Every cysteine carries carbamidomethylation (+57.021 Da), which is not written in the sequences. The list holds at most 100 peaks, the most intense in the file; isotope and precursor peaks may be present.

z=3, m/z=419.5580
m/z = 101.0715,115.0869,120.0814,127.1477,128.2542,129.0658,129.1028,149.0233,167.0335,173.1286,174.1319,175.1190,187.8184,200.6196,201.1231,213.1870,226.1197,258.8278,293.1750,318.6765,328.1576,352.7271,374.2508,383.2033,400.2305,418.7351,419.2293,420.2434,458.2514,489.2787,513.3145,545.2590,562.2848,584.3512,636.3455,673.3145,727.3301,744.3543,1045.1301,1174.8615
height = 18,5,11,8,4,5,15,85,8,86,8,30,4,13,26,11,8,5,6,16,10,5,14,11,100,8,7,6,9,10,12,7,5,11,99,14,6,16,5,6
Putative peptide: KADETQALPQR
Estimated probability: 99%
Modifications: none | Explained intensity: 34% | Stretches of unproven order: K1-T5, P9-Q10
Labelled peaks: 101.0715 [Imm-Q] | 175.1190 [y(1)+] | 200.6196 [y(3)++] | 328.1576 [b(6)-H2O++] | 383.2033 [y(3)-NH3+] | 400.2305 [y(3)+] | 513.3145 [y(4)+] | 545.2590 [b(5)+] | 584.3512 [y(5)+] | 673.3145 [b(6)+] | 727.3301 [b(7)-NH3+] | 744.3543 [b(7)+]

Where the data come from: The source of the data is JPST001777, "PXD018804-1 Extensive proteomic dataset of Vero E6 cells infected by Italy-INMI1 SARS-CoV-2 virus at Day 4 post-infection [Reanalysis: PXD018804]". Infected Vero E6 cell proteins digested and analysed by shotgun LC-MS/MS on a Q Exactive HF; data reprocessed with MaxQuant. Conditions of this sample: organism: Chlorocebus sabaeus and SARS-CoV-2; strain: Vero E6 cells; virus isolate Italy-INMI1; material: cells; treatment: SARS-CoV-2 infection; dose: multiplicity of infection 0.01; time: 4 days post-infection. Digestion enzyme: trypsin. Mass spectrometer: Q Exactive HF.